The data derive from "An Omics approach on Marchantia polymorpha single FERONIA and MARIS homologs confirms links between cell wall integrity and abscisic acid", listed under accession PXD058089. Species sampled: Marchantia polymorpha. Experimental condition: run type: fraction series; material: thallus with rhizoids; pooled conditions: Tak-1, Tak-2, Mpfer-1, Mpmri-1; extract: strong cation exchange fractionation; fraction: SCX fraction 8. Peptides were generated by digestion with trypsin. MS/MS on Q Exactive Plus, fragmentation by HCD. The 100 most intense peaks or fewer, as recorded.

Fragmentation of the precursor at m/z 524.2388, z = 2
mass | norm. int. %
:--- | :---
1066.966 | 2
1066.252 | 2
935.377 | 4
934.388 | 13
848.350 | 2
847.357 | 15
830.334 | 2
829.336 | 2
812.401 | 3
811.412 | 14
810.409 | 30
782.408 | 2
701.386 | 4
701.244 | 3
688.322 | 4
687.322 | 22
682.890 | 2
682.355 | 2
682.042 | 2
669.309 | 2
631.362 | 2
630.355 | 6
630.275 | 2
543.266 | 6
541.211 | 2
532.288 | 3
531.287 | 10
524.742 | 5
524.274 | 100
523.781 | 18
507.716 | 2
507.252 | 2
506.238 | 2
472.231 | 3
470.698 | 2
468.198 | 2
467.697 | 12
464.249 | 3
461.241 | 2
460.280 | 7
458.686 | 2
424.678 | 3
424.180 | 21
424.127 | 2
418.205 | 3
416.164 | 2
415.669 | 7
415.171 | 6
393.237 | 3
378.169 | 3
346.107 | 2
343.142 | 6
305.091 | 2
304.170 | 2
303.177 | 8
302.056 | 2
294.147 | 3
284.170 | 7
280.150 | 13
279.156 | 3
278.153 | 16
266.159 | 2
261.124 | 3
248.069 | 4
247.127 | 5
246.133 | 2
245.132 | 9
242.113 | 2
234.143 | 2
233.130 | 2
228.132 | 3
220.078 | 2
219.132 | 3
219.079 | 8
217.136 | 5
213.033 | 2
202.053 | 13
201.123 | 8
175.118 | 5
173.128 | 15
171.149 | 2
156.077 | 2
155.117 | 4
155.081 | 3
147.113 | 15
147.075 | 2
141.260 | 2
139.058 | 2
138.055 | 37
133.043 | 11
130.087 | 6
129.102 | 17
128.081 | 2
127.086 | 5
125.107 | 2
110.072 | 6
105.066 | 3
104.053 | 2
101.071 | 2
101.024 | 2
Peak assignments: 147.113 y1, 284.170 y2, 472.231 y4, 543.266 y5, 687.322 y7, 847.357 y8, 424.180 y8++, 934.388 y9, 467.697 y9++, 201.123 b2, 129.102 y1-H2O, 130.087 y1-NH3, 266.159 y2-H2O, 669.309 y7-H2O, 829.336 y8-H2O, 830.334 y8-NH3, 415.171 y8-H2O++, 415.669 y8-NH3++, 458.686 y9-H2O++, 343.142 b3-H2O, 173.128 a2, 305.091 internal SC[+57.0215]G, 104.053 immonium M, 110.072 immonium H, 133.043 immonium C(cam), 424.678 y8++ 13C, 468.198 y9++ 13C, 688.322 y7 13C
Peptide call: LSC[+57.0215]GSAGMHK
ID confidence: 99%
Elemental formula: C41H70N14O14S2; Intensity explained: 33%; Backbone bonds with an ion: 7 of 9; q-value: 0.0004; Neutral mass: 1046.463 Da; Order not shown by the fragments: G4-S5, G7-M8